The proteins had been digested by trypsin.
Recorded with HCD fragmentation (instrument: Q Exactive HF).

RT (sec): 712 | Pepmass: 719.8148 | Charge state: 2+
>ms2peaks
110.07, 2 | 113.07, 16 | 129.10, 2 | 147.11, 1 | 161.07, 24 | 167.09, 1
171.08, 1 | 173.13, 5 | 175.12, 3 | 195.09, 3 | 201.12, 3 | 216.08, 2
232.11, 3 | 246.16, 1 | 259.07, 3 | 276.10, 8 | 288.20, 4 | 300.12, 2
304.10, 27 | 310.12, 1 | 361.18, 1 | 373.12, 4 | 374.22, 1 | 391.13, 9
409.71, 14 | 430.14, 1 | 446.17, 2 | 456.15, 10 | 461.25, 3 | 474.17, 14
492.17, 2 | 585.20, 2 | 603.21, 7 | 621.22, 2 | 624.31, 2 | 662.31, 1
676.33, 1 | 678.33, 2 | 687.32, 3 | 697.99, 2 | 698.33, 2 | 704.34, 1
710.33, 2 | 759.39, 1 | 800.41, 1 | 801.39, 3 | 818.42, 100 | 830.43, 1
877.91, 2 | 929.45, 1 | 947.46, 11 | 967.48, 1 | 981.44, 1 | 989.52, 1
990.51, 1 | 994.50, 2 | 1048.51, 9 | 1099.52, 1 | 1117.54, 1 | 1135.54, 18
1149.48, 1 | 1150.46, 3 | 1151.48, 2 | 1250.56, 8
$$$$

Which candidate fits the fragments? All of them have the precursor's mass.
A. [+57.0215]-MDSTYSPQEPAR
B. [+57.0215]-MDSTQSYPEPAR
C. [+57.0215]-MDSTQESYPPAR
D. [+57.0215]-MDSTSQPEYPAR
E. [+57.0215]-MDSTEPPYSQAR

E, [+57.0215]-MDSTEPPYSQAR. Matches (b and y ions) = 9 for A, 9 for B, 9 for C, 9 for D and 16 for E.

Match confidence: strong, 85%
Fragment matches: 175.12 is y1; 246.16 is y2; 374.22 is y3; 461.25 is y4; 624.31 is y5; 361.18 is y6(2+); 818.42 is y7; 409.71 is y7(2+); 947.46 is y8; 1048.51 is y9; 1135.54 is y10; 1250.56 is y11; 304.10 is b2; 391.13 is b3; 492.17 is b4; 621.22 is b5; 704.34 is y6-NH3; 800.41 is y7-H2O; 801.39 is y7-NH3; 929.45 is y8-H2O; 1117.54 is y10-H2O; 373.12 is b3-H2O; 474.17 is b4-H2O; 603.21 is b5-H2O; 161.07 is a1; 276.10 is a2